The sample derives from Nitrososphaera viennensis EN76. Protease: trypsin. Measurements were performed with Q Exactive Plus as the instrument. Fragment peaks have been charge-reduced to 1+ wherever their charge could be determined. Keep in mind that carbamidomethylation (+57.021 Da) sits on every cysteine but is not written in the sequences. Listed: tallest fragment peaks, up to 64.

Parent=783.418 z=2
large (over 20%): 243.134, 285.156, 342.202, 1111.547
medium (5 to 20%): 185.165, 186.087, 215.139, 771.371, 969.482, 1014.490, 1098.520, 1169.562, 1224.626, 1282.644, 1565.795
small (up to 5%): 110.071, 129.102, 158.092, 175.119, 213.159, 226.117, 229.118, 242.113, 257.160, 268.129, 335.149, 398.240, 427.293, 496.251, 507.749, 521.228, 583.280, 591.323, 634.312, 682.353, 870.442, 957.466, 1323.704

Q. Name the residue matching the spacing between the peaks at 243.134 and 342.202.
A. The spacing comes out at 99.068. That corresponds to valine (V), residue mass 99.068.

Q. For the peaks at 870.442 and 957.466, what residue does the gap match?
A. It works out to 87.024, which fits serine (S) (residue mass 87.032).

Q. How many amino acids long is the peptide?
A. Peptide length = 13 residues.

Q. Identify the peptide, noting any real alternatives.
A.
  IEVLPGSVHLWCR, 0.99

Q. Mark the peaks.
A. 1111.55 is y9; 243.13 is b2; 342.20 is b3; 1224.63 is y10; 185.17 is VL-CO internal; 771.37 is y5; 215.14 is a2; 1014.49 is y8; 158.09 is y1-NH3; 1323.70 is y11; 175.12 is y1; 213.16 is VL internal; 634.31 is y4; 521.23 is y3; 229.12 is EV internal; 335.15 is y2; 591.32 is PGSVHL internal; 870.44 is y6; 110.07 is imm H; 242.11 is PGS internal; 957.47 is y7; 507.75 is y8²⁺

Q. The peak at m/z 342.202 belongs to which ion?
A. The peak at m/z 342.202 belongs to b3, i.e. the first 3 residues (IEV), charge 1+.

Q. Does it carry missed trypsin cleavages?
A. No missed cleavages.

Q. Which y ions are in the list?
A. y1, y2, y3, y4, y5, y6, y7, y8, y9, y10 and y11.

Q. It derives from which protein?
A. Uncharacterized protein (NVIE_027770, A0A060HKL0), residues 129 to 141.